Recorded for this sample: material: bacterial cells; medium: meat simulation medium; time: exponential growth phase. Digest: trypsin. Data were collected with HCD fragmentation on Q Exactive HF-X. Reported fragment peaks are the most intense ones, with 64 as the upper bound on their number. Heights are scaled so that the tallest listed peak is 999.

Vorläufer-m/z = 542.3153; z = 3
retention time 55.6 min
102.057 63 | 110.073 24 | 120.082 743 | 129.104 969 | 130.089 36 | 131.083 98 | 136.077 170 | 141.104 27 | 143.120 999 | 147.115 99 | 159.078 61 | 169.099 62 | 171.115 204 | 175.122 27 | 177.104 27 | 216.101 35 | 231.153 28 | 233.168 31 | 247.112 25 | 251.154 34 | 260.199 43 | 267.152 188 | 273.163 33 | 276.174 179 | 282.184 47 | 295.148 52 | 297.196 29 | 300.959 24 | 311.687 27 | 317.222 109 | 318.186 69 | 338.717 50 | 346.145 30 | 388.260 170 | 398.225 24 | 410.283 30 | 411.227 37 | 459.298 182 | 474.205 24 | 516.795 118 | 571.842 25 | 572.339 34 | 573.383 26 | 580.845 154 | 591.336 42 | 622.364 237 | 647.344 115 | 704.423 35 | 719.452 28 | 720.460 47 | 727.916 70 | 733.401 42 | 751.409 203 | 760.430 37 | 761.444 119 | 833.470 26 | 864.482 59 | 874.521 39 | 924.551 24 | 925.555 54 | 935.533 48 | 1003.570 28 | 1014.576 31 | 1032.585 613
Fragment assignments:
- y1 +K, 147.115
- y2 +L, 260.199
- y3 +G, 317.222
- y4 +A, 388.260
- y5 +A, 459.298
- y6 +Y, 622.364
- y6^2, 311.687
- y7 +E, 751.409
- y9 +AI, 935.533
- y10 +P, 1032.585
- y10^2, 516.795
- y11^2 +K, 580.845
- y13^2 +FF, 727.916
- b2 +GL, 171.115
- b3 +F, 318.186
- b7, 761.444
- b8 +I, 874.521
- b9 +E, 1003.570
- y1-18, 129.104
- y1-17, 130.089
- y7-18, 733.401
- y10-18, 1014.576
- y11-18^2, 571.842
- a2, 143.120
- PA-28 internal, 141.104
- PA internal, 169.099
- FF-28 internal, 267.152
- FK internal, 276.174
- PAI internal, 282.184
- FF internal, 295.148
- KPA internal, 297.196
- KPAI internal, 410.283
- PAIE internal, 411.227
- E immonium, 102.057
- F immonium, 120.082
- Y immonium, 136.077
- y11-18^2+i, 572.339
Top candidate: GLFFKPAIEYAAGLK - 0.99
Modifications: none
Chemical formula: C80H121N17O19
Precursor error: +13.3 ppm
Matched intensity: 85%
Cleavages seen: 13 of 14
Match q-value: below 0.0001
Neutral mass: 1623.924 Da